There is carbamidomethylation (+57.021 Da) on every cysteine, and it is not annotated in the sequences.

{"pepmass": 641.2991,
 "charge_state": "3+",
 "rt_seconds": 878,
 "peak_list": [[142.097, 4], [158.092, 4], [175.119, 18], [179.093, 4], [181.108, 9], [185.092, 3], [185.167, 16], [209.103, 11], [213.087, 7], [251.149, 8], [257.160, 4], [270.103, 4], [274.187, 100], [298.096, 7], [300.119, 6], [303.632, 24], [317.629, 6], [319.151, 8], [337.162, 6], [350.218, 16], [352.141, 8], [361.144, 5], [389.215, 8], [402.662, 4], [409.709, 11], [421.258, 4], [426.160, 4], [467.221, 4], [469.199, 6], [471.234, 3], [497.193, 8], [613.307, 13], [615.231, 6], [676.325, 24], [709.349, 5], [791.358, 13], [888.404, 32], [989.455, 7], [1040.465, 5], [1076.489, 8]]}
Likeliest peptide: VLHAQCHSTPDSAEDVR (99%)
Elemental formula: C78H124N26O29S | Calculated mass: 1920.8748 Da | Mass error: +0.3 ppm | From protein: Alpha-2-HS-glycoprotein (Ahsg, P24090) | Location: 127-143 | Precursor neutral mass: 1920.875 Da
Peak labels: y2 (274.187), y8 (888.404), y6 (676.325), y1 (175.119), b3 (350.218), a2 (185.167), y7 (791.358), int. HA (209.103), int. HA-CO (181.108), y3 (389.215), int. HAQC (497.193), int. LH (251.149), y10 (1076.489), int. PD (213.087), int. CH (298.096), y9 (989.455), int. PDSAED (615.231), int. HAQ (337.162), int. PDS (300.119), b6 (709.349), y1-NH3 (158.092), int. CH-CO (270.103), y2-NH3 (257.160), b8 2+ (467.221), b4 (421.258), int. PD-CO (185.092)

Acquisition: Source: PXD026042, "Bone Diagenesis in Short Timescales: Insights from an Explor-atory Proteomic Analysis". The sample was sourced from Rattus rattus. Conditions of this sample: material: limb bone; extract: acid-insoluble guanidine hydrochloride extract. For digestion, trypsin was used. MS instrument: Q Exactive HF.